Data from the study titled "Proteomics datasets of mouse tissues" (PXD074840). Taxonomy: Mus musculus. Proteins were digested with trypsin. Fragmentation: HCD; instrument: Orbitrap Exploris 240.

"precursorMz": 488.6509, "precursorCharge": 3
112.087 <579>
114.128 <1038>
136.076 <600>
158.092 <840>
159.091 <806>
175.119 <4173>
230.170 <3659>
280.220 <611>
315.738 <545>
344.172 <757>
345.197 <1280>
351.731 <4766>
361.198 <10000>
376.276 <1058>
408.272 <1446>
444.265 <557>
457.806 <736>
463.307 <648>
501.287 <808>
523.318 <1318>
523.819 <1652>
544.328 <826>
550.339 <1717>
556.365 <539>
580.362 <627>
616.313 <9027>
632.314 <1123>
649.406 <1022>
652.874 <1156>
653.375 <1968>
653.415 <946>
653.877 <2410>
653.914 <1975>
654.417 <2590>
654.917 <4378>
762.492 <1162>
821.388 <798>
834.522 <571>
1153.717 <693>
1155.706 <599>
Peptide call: (tmt)-K(tmt)DLVSSK(tmt)
Match confidence: 99%
Calculated mass: 1462.9328 Da; Explained intensity: 23%; Neutral mass: 1462.931 Da; Order not shown by the fragments: K1-D2
Peak identities:
112.087 <579> (unknown)
114.128 <1038> (unknown)
136.076 <600> (unknown)
158.092 <840> (unknown)
159.091 <806> (unknown)
175.119 <4173> (unknown)
230.170 <3659> (whole tag)
280.220 <611> (unknown)
315.738 <545> (unknown)
344.172 <757> (unknown)
345.197 <1280> (unknown)
351.731 <4766> (b2++)
361.198 <10000> (unknown)
376.276 <1058> (y1)
408.272 <1446> (b3++)
444.265 <557> (unknown)
457.806 <736> (b4++)
463.307 <648> (y2)
501.287 <808> (unknown)
523.318 <1318> (unknown)
523.819 <1652> (unknown)
544.328 <826> (unknown)
550.339 <1717> (y3)
556.365 <539> (unknown)
580.362 <627> (unknown)
616.313 <9027> (unknown)
632.314 <1123> (unknown)
649.406 <1022> (y4)
652.874 <1156> (unknown)
653.375 <1968> (unknown)
653.415 <946> (unknown)
653.877 <2410> (unknown)
653.914 <1975> (unknown)
654.417 <2590> (unknown)
654.917 <4378> (unknown)
762.492 <1162> (y5)
821.388 <798> (unknown)
834.522 <571> (unknown)
1153.717 <693> (unknown)
1155.706 <599> (unknown)